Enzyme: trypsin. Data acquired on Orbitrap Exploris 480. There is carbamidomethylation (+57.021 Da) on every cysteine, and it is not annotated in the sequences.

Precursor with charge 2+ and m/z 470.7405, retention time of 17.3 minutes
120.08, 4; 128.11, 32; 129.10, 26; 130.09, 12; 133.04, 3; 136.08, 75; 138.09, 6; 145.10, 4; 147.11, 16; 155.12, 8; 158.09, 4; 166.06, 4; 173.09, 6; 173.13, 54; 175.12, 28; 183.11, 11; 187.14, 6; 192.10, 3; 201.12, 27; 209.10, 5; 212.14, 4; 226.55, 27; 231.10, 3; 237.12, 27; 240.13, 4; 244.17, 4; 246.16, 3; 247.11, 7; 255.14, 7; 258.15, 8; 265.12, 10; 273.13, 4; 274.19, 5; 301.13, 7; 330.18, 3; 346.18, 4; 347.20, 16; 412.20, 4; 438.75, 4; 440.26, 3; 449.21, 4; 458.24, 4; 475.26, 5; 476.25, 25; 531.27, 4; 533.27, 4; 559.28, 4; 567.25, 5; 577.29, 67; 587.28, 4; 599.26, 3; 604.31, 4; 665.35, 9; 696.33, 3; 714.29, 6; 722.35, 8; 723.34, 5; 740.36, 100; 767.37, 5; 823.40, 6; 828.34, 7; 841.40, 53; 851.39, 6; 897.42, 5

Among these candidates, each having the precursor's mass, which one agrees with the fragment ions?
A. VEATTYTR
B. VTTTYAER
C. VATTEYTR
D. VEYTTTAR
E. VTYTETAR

It's E: VTYTETAR.

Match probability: 99%
Fragment ions: y(6) (740.36), immonium Y (136.08), y(5) (577.29), a(2) (173.13), y(7) (841.40), y(1) (175.12), b(2) (201.12), internal TY-28 (237.12), y(4) (476.25), y(3) (347.20), b(2)-18 (183.11), internal TY (265.12), y(6)-18 (722.35), internal TY-18 (247.11), y(7)-18 (823.40), internal TA (173.09), y(6)-17 (723.34), internal TA-28 (145.10), b(3)-18 (346.18), y(1)-17 (158.09), y(4)-18 (458.24), y(5)-18 (559.28), y(7)-18(2+) (412.20), y(3)-17 (330.18), y(2) (246.16), internal TE (231.10)